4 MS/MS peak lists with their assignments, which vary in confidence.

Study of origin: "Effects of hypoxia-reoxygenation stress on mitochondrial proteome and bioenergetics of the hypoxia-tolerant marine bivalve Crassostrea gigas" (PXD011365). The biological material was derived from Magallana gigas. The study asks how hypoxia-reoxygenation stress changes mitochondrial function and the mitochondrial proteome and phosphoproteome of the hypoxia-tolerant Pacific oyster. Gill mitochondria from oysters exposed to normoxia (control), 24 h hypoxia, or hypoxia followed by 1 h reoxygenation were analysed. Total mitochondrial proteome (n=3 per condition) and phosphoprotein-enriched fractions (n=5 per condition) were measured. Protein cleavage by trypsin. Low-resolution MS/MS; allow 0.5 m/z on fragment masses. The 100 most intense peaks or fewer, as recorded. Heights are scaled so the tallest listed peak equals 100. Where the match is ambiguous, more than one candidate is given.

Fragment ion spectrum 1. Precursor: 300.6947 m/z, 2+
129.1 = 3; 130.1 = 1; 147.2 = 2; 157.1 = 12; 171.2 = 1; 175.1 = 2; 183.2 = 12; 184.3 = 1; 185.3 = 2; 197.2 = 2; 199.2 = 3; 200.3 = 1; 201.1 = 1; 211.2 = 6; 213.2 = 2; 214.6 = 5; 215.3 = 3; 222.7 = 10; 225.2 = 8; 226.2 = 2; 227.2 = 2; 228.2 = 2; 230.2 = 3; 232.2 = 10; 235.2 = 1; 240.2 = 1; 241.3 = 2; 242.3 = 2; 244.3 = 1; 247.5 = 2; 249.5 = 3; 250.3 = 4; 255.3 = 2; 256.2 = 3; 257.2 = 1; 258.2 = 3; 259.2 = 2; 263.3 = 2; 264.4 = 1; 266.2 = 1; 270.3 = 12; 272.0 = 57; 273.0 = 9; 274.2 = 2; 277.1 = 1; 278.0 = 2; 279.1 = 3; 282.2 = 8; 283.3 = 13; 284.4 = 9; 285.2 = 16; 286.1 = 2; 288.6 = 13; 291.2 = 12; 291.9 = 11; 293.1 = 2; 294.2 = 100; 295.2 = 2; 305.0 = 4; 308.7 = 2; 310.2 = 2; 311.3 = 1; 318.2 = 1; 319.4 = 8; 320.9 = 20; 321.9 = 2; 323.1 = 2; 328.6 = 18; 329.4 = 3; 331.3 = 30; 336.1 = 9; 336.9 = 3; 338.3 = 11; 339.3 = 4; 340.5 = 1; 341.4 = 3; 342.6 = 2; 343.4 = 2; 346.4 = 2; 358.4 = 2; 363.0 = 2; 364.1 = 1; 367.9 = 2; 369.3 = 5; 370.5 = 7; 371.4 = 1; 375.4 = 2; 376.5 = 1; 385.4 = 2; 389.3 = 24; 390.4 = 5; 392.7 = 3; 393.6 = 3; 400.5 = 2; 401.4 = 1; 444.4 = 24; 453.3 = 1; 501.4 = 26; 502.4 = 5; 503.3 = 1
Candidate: unassigned

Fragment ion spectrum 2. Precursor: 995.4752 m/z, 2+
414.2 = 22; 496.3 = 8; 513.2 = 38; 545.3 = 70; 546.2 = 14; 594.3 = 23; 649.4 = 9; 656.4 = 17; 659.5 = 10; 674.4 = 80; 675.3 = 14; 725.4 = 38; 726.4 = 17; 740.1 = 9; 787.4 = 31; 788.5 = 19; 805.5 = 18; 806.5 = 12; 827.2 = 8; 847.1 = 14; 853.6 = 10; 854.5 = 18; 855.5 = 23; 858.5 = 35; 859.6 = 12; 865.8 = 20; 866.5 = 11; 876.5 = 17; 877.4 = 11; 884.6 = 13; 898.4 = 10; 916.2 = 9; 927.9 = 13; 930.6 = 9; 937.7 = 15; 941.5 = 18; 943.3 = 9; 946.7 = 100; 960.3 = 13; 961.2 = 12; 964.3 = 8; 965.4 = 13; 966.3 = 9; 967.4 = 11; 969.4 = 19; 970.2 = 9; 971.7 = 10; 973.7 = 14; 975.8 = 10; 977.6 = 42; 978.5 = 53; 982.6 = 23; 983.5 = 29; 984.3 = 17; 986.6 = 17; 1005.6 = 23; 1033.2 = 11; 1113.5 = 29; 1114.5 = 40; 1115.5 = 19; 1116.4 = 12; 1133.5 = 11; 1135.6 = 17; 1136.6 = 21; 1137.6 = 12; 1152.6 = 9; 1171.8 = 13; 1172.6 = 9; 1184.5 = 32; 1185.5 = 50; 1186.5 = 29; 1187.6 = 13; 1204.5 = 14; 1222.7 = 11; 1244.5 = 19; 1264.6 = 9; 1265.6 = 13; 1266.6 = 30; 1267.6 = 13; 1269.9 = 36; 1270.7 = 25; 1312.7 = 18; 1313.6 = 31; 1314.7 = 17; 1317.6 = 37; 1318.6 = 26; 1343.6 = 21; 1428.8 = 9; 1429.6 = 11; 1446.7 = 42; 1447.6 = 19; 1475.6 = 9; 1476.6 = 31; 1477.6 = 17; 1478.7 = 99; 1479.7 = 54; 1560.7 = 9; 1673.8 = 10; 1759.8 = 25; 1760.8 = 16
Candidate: not identified

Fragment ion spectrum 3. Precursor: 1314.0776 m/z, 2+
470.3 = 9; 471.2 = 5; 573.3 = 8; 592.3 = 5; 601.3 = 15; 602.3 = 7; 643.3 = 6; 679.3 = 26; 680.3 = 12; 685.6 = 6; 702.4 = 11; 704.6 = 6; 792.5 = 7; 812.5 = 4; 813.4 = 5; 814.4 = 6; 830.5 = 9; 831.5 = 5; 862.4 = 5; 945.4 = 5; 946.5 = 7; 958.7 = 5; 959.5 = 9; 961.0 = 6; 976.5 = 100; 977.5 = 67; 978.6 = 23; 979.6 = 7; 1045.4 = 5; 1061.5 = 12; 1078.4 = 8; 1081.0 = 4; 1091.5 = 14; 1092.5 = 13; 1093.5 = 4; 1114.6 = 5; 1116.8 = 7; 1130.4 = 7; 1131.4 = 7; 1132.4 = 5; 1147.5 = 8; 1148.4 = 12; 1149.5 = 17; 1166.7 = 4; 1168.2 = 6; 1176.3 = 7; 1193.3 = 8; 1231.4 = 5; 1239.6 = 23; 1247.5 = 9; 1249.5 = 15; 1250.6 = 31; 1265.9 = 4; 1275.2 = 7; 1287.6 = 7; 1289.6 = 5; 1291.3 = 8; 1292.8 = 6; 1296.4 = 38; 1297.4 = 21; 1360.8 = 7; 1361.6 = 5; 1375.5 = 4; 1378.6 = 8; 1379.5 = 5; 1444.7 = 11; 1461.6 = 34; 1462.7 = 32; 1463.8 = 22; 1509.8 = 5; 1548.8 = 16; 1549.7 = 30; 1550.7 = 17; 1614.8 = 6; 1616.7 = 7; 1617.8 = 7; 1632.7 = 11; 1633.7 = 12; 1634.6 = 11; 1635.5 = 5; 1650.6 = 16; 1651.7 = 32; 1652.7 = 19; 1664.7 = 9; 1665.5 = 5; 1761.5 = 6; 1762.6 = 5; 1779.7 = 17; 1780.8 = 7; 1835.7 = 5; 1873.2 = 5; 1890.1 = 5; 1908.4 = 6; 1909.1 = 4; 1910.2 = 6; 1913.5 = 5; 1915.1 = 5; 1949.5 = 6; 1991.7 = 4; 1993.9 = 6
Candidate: unknown

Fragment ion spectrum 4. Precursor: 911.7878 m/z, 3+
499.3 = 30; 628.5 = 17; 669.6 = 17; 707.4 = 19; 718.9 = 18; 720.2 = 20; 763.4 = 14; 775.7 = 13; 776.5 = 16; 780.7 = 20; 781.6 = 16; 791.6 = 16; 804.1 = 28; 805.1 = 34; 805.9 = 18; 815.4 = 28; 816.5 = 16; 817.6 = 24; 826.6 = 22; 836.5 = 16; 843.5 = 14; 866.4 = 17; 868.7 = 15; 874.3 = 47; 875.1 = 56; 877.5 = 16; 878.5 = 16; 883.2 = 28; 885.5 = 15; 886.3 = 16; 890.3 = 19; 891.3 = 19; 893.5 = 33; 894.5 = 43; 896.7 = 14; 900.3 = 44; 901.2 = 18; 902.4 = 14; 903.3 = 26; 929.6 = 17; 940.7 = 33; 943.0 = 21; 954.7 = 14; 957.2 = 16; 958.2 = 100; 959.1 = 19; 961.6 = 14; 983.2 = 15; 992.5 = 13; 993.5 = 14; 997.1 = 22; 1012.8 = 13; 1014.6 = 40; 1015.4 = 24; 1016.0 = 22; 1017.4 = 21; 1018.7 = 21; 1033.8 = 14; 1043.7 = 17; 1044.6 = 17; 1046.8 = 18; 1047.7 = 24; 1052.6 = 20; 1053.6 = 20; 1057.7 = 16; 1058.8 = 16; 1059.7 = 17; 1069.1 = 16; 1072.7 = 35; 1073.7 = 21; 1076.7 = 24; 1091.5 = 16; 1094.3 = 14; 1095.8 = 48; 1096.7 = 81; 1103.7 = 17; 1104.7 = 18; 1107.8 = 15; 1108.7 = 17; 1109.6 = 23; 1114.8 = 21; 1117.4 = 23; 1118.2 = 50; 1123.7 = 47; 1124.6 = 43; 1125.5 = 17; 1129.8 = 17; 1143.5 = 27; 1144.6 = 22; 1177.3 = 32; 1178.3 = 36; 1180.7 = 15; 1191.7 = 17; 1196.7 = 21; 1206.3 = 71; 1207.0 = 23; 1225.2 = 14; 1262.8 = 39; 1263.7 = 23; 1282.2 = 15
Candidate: no reliable match